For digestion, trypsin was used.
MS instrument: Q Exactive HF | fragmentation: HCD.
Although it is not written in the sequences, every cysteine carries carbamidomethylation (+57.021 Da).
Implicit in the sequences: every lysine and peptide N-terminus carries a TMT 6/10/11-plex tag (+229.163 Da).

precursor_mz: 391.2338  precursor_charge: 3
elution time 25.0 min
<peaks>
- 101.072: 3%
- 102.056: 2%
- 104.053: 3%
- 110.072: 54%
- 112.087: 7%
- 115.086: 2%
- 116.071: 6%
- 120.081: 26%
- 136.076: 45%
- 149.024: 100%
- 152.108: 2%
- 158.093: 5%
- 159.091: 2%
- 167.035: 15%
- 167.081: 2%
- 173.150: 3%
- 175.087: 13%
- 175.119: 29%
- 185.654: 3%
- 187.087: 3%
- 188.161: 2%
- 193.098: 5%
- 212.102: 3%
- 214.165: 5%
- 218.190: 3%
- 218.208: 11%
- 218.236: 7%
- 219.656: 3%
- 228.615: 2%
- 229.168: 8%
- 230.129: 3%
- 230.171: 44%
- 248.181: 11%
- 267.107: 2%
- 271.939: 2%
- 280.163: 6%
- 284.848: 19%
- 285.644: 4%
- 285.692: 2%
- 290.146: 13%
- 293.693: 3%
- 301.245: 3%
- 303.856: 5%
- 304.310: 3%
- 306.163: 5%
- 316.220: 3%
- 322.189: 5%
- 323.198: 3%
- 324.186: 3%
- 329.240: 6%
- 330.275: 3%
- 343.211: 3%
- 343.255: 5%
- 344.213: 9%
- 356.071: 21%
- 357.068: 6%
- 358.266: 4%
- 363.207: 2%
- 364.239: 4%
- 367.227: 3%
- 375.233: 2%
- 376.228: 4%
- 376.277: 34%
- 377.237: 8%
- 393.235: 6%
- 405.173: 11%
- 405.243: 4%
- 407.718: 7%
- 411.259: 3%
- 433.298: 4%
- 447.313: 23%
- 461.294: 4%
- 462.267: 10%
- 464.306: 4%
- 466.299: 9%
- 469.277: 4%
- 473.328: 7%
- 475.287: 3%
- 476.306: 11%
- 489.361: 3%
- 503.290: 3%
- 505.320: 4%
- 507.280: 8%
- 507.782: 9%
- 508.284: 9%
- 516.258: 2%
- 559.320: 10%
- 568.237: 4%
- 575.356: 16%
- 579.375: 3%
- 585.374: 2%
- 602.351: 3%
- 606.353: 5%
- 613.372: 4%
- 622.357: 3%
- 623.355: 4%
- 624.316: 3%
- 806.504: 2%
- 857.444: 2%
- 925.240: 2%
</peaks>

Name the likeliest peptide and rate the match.
FVHPSLSR - strong, 95%

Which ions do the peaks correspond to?
mz,ion
110.072,H immonium
112.087,R-NH3 immonium
120.081,F immonium
158.093,y1-NH3
175.119,y1
230.171,whole tag
280.163,y5^2
375.233,y3
377.237,b1
462.267,y4
476.306,b2
559.320,y5
585.374,a3
613.372,b3

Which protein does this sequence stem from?
Receptor expression-enhancing protein 4 (Reep4, Q4QQW1), residues 91 to 98.

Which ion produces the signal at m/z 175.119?
The ion observed at m/z 175.119 is y1. It represents the last residue (R), charge 1+.

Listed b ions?
b1, b2 and b3.

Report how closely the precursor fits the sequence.
theoretical_mz=391.2310; error=+7.1 ppm.